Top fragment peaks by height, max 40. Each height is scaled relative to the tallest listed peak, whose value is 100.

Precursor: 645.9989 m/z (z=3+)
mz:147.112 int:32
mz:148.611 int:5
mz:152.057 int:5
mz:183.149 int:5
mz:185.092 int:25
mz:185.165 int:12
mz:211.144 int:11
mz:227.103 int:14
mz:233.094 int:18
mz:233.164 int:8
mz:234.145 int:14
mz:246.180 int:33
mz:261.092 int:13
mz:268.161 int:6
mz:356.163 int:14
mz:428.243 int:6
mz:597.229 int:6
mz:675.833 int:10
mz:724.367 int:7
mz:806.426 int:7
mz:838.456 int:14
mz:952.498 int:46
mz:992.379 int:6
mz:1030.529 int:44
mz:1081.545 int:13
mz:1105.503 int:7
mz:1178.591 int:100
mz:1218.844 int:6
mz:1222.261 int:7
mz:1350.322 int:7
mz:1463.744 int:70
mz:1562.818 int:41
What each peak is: 147.11 -> y(1), 233.09 -> a(2), 246.18 -> y(2), 261.09 -> b(2), 356.16 -> b(3)-18, 675.83 -> y(11)^2, 838.46 -> y(14)^2, 1463.74 -> y(12), 1562.82 -> y(13)
Peptide call: EMIVINRDSQFLEDVK
Confidence: highly likely
Alternative assignments: none
Chemical formula: C84H138N22O28S
Theoretical neutral mass: 1934.9772 Da
Precursor error: -1.2 ppm
Explained intensity: 40%
Backbone bonds with an ion: 6 of 15
Source protein: Isoleucine--tRNA ligase, cytoplasmic (iars-1, Q21926)
Precursor neutral mass: 1934.975 Da
Residues the ladder does not order: E1-M2, N6-D14

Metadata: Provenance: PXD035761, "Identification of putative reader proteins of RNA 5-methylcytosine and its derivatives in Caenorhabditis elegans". Organism(s): Caenorhabditis elegans. Sample details: material: whole worm lysate, RNA bait pulldown; time: gravid adult; medium: NGM plates with E. coli HB101. The digest was prepared with trypsin. Instrument: Q Exactive. The peak lists were processed by MaxQuant, which moves fragments of known charge to their 1+ m/z.